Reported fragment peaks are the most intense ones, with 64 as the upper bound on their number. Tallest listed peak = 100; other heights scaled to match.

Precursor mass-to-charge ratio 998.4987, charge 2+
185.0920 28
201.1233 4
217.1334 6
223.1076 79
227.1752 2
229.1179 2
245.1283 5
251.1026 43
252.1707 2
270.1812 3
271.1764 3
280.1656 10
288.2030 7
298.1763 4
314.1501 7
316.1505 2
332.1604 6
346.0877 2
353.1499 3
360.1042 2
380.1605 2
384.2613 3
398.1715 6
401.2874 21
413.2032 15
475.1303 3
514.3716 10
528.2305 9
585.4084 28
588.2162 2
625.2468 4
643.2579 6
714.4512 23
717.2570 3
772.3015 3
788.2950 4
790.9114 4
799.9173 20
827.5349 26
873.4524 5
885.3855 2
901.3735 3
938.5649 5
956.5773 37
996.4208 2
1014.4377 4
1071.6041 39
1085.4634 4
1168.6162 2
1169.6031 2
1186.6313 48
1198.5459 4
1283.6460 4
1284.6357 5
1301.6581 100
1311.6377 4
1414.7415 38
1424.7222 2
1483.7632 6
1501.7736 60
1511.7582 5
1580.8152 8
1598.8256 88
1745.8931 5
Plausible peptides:
1. SYFPSIDDDELEAILIR [confident]
PTMs: none
Chemical formula: C90H138N20O31
Calculated mass: 1994.9837 Da
Precursor error: -0.4 ppm
Explained intensity: 94%
Bond coverage: 14 of 16
Protein match: ATP phosphoribosyltransferase (hisG, Q8KB10)
Taxon: Chlorobaculum tepidum
Observed mass: 1994.983 Da
Residues the ladder does not order: S1-Y2, I16-R17
Peak annotations: {"288.2030": "y_2", "401.2874": "y_3", "514.3716": "y_4", "585.4084": "y_5", "714.4512": "y_6", "827.5349": "y_7", "956.5773": "y_8", "1071.6041": "y_9", "1186.6313": "y_10", "1301.6581": "y_11", "1414.7415": "y_12", "1501.7736": "y_13", "1598.8256": "y_14", "799.9173": "y_14^2", "1745.8931": "y_15", "873.4524": "y_15^2", "251.1026": "b_2", "398.1715": "b_3", "271.1764": "y_2-NH3", "384.2613": "y_3-NH3", "938.5649": "y_8-H2O", "1168.6162": "y_10-H2O", "1169.6031": "y_10-NH3", "1283.6460": "y_11-H2O", "1284.6357": "y_11-NH3", "1483.7632": "y_13-H2O", "1580.8152": "y_14-H2O", "790.9114": "y_14-H2O^2", "380.1605": "b_3-H2O", "223.1076": "a_2", "185.0920": "int PS", "201.1233": "int SI", "217.1334": "int FP-CO", "227.1752": "int IL", "229.1179": "int ID", "245.1283": "int FP", "280.1656": "int PSI-H2O", "298.1763": "int PSI", "314.1501": "int FPS-H2O", "316.1505": "int SID", "332.1604": "int FPS", "346.0877": "int DDD", "360.1042": "int DDE", "413.2032": "int PSID", "475.1303": "int DDDE", "528.2305": "int PSIDD", "643.2579": "int PSIDDD"}

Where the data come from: The sample originates from Chlorobaculum tepidum TLS. Protease for the digest: trypsin. Peptide fragmentation: HCD.